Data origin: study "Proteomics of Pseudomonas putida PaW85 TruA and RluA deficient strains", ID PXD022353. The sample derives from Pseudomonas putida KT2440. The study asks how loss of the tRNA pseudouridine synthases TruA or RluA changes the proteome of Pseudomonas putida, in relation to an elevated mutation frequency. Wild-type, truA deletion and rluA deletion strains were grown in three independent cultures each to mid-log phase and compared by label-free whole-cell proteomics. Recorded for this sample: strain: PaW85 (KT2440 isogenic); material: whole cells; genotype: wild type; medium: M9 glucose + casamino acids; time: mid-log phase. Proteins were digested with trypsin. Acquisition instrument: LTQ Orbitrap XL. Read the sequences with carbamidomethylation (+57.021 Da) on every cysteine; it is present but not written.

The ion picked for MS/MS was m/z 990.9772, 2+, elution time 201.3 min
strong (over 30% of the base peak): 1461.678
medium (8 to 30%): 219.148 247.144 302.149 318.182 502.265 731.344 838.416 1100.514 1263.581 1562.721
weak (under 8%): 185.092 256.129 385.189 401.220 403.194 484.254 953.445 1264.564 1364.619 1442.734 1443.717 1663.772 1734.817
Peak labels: y6 at 838.416, y7 +D at 953.445, y8 +F at 1100.514, y9 +Y at 1263.581, y10 +T at 1364.619, y11 +P at 1461.678, y11(2+) at 731.344, y12 +T at 1562.721, y13 +T at 1663.772, y14 +A at 1734.817, b2 +VF at 247.144, b3 +A at 318.182, b4-H2O at 401.220, b5-H2O at 502.265, a2 at 219.148
Assignment: VFATTPTYFDYNWTVR
Posterior probability: 0.99
Next best: none found
Precursor error: -1.0 ppm | Backbone bonds with an ion: 9 of 15 | Protein match: Phosphonate transport system-binding protein (ptxB, Q88PM6) | Location: 210-225 | Organism: Pseudomonas putida | Precursor neutral mass: 1979.940 Da | Residues the ladder does not order: V1-F2, Y11-R16